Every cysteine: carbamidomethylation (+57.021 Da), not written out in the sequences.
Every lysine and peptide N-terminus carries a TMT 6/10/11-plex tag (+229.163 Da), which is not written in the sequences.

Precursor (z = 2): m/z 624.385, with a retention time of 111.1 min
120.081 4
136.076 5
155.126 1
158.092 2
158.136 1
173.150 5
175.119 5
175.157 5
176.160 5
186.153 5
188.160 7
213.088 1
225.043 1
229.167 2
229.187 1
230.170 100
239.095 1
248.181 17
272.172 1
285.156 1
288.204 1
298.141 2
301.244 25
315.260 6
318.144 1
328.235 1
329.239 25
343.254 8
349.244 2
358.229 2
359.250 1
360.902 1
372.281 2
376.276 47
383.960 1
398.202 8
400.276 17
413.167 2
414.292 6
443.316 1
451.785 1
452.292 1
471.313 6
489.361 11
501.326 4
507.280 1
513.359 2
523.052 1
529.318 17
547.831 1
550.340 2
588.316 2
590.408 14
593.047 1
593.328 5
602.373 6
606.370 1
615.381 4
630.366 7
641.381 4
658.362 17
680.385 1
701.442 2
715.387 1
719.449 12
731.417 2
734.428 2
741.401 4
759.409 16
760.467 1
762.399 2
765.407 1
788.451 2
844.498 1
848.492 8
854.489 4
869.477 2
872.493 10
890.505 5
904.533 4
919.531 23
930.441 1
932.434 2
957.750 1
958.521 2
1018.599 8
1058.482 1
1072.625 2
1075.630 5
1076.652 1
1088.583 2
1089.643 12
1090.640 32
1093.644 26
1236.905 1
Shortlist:
1. VAEETIK (0.99)
Modified residues: only the fixed ones
Chemical formula: C50[13C]8H100N10[15N]2O17
Calculated monoisotopic mass: 1246.7538 Da
Intensity explained: 58%
Cleavages seen: 6 of 6
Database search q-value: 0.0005
Protein: M-phase phosphoprotein 8 (MPHOSPH8, Q99549)
Protein's organism: Homo sapiens
Observed mass: 1246.755 Da
Residues the ladder does not order: none
Assignments:
y1	376.276
y2	489.361
y3	590.408
y4	719.449
y5	848.492
y6	919.531
b1	329.239
b2	400.276
b3	529.318
b4	658.362
b5	759.409
b6	872.493
y1-NH3	359.250
y4-H2O	701.442
b5-H2O	741.401
b6-H2O	854.489
a1	301.244
a2	372.281
a3	501.326
a4	630.366
a5	731.417
a6	844.498
p-H2O(2+)	615.381
cleaved tag	230.170

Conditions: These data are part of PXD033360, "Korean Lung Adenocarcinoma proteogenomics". The sample was sourced from Homo sapiens. The sample: material: lung tissue; clinical group: never-smoker lung adenocarcinoma without EGFR or ALK alteration; extract: tryptic peptides, high-pH reversed-phase fraction, global proteome; fraction: 7. Digestion: trypsin. Recorded with HCD fragmentation (instrument: Q Exactive).